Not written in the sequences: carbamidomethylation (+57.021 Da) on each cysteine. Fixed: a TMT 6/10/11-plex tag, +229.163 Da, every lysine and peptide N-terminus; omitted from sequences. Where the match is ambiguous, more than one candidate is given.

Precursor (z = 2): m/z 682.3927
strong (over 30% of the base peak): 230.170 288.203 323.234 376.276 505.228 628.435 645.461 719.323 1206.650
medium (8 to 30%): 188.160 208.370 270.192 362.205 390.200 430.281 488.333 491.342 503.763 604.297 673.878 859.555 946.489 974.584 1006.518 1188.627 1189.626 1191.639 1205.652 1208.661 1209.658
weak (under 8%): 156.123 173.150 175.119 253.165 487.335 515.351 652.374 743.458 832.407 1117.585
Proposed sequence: CDVDIRK, probability 0.99
Modifications: only the fixed ones; Calculated mass: 1362.7695 Da; Mass error: +1.0 ppm; Matched intensity: 60%; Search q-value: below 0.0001; Neutral mass: 1362.771 Da; Order not fixed by the main ion series: none
Annotated peaks:
230.170 tag ion
270.192 internal IR
362.205 a1
376.276 y1
390.200 b1
430.281 y5++
505.228 b2
515.351 y2-NH3
604.297 b3
628.435 y3-NH3
645.461 y3
673.878 parent-NH3++
719.323 b4
743.458 y4-NH3
832.407 b5
859.555 y5
974.584 y6

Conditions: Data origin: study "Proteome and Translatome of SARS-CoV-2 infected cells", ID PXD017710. The sample comes from Homo sapiens. The sample: run type: fraction series; material: cells; fraction: 4. Peptides were generated by digestion with trypsin. Run on Q Exactive HF, fragmented with HCD.